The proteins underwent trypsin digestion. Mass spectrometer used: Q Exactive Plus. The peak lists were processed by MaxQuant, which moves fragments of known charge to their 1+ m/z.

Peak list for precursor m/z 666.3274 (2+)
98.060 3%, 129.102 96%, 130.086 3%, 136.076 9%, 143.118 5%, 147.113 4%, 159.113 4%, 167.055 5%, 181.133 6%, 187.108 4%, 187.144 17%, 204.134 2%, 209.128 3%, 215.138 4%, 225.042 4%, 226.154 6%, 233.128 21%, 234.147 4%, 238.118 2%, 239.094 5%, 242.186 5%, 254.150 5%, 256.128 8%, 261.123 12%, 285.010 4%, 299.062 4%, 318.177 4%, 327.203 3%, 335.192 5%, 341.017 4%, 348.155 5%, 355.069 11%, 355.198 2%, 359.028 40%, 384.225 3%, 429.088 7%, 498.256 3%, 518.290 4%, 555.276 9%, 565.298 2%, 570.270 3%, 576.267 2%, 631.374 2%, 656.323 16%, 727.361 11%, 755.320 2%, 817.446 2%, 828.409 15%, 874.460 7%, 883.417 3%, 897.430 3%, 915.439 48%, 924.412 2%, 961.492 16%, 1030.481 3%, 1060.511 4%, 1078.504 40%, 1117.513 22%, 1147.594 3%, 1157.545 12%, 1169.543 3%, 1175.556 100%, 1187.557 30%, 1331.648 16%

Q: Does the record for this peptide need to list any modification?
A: Affirmative: carbamidomethylation on the N-terminus.

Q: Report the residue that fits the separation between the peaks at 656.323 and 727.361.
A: Peak-to-peak difference 71.038; matches alanine (A), residue mass 71.037.

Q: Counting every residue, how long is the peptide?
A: Number of residues: 12.

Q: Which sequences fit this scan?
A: [+57.0215]-VPYSTATGYTSK [good]

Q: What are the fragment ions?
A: 1175.56: y11 | 129.10: a1 | 915.44: y9 | 1078.50: y10 | 233.13: internal PY-CO | 656.32: y6 | 1331.65: precursor | 828.41: y8 | 261.12: internal PY | 1157.55: y11-H2O | 727.36: y7 | 136.08: immonium Y | 555.28: y5 | 226.15: a2 | 254.15: b2 | 335.19: y3 | 348.16: internal PYS | 147.11: y1 | 234.15: y2 | 130.09: y1-NH3 | 498.26: y4 | 897.43: y9-H2O

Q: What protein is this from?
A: SusC-like TonB-dependent receptor (Fjoh_0403, A5FMY7), residues 776 to 787.

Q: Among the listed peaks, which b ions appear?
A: b2.

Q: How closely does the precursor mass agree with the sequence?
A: The calculated m/z is 666.3275, so the error is -0.2 ppm.

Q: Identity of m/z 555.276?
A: That's y5 at m/z 555.276, in other words the last 5 residues (GYTSK), charge 1+.